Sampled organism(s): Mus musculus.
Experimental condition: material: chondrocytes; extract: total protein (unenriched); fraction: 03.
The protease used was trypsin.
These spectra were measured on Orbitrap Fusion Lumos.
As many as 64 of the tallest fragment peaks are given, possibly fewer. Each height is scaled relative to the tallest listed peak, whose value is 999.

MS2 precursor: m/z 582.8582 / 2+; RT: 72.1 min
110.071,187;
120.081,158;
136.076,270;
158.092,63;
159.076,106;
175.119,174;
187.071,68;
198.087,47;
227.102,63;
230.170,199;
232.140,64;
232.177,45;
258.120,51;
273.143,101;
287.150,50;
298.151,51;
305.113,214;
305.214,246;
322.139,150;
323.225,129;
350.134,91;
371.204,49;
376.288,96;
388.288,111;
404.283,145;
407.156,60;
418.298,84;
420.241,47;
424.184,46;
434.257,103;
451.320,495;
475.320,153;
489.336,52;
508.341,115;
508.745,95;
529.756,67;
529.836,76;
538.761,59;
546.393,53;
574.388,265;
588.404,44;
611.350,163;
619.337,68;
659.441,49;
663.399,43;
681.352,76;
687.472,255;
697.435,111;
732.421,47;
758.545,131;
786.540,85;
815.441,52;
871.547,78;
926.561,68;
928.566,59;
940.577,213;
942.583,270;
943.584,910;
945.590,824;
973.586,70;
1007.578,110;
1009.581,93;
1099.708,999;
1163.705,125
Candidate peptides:
1. [TMTpro]-VAVLVM[Oxidation]GR [probable]
Calculated mass: 1163.7021 Da
Matched intensity: 19%
Backbone bonds with an ion: 7 of 7
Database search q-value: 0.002
Protein: GDH/6PGL endoplasmic bifunctional protein (H6pd, Q8CFX1)
Identified fragments:
* 158.092 = y1-NH3
* 175.119 = y1
* 232.140 = y2
* 305.214 = tag ion
* 376.288 = a1
* 404.283 = b1
* 475.320 = b2
* 546.393 = a3
* 574.388 = b3
* 687.472 = b4
* 697.435 = y7-CH4SO
* 758.545 = a5
* 786.540 = b5